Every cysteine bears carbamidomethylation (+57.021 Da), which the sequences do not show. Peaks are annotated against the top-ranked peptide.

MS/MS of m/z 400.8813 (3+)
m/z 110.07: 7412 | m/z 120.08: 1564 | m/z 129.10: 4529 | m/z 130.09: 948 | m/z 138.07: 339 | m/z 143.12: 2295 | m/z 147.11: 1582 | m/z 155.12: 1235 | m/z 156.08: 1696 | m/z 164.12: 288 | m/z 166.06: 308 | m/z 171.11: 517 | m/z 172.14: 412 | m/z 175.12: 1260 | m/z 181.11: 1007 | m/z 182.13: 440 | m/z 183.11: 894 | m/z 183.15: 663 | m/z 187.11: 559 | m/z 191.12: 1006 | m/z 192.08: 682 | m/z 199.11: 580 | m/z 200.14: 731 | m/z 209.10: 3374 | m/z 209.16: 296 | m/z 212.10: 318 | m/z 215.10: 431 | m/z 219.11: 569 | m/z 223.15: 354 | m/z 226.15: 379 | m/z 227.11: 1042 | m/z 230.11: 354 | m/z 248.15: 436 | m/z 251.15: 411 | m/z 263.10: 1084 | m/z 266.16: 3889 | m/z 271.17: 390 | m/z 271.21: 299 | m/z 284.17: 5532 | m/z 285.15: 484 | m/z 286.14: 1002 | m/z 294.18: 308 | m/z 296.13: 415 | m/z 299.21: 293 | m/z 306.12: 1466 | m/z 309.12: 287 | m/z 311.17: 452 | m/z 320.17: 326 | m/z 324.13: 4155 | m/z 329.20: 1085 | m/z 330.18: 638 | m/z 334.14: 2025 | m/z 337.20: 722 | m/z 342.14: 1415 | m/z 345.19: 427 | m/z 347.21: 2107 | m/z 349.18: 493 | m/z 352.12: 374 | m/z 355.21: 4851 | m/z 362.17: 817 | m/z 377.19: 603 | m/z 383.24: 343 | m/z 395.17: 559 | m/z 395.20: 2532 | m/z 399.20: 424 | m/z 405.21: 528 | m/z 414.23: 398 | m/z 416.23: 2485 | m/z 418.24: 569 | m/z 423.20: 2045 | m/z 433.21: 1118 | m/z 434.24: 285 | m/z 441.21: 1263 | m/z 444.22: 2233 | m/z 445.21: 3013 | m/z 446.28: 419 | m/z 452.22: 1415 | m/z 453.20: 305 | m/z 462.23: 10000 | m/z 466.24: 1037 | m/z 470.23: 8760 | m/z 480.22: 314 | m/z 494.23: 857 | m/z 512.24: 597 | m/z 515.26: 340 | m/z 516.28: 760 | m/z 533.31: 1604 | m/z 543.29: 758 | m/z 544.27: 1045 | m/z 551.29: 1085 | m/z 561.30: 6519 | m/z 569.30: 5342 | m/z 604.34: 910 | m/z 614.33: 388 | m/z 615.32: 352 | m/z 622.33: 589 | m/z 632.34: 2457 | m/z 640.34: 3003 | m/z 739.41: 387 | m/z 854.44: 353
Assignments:
| m/z | ion |
|---|---|
| 462.23 | b4 |
| 470.23 | y4 |
| 110.07 | imm. H |
| 561.30 | b5 |
| 284.17 | y2 |
| 569.30 | y5 |
| 355.21 | y3 |
| 129.10 | y1-H2O |
| 324.13 | internal DAH |
| 266.16 | y2-H2O |
| 209.10 | internal AH |
| 445.21 | b4-NH3 |
| 640.34 | y6 |
| 632.34 | b6 |
| 143.12 | internal VA-CO |
| 444.22 | b4-H2O |
| 347.21 | b3 |
| 423.20 | internal VDAH |
| 334.14 | internal AFD |
| 533.31 | a5 |
| 147.11 | y1 |
| 120.08 | imm. F |
| 452.22 | y4-H2O |
| 433.21 | internal AFDV |
| 329.20 | b3-H2O |
| 551.29 | y5-H2O |
| 263.10 | internal FD |
| 544.27 | b5-NH3 |
| 181.11 | internal AH-CO |
| 191.12 | internal AF-CO |
| 286.14 | internal DVA |
| 130.09 | y1-NH3 |
| 604.34 | a6 |
| 183.11 | b2-NH3 |
| 362.17 | internal FDV |
| 543.29 | b5-H2O |
| 200.14 | b2 |
| 337.20 | y3-H2O |
| 330.18 | b3-NH3 |
| 622.33 | y6-H2O |
| 219.11 | internal AF |
| 187.11 | internal DV-CO |
| 171.11 | internal VA |
| 285.15 | y5++ |
| 182.13 | b2-H2O |
| 215.10 | internal DV |
| 172.14 | a2 |
| 614.33 | b6-H2O |
| 739.41 | y7 |
| 854.44 | y8 |
| 615.32 | b6-NH3 |
| 453.20 | y4-NH3 |
| 434.24 | a4 |
Leading candidate: KAFDVAVDAHK
Conf.: 0.99
Modified residues: none; Theoretical neutral mass: 1199.6299 Da; Precursor mass error: -6.5 ppm; Explained intensity: 78%; Cleavages seen: 9 of 10; Protein match: (P)ppGpp synthetase I, SpoT/RelA (Fjoh_2223, A5FHR5); Taxon: Flavobacterium johnsoniae; Precursor neutral mass: 1199.622 Da

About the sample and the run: The biological material was derived from Flavobacterium johnsoniae UW101. Sample details: strain: UW101; material: soluble fraction; extract: SDS-PAGE gel bands, trypsin digest. The sample was digested using trypsin. Instrument: Orbitrap Fusion Lumos.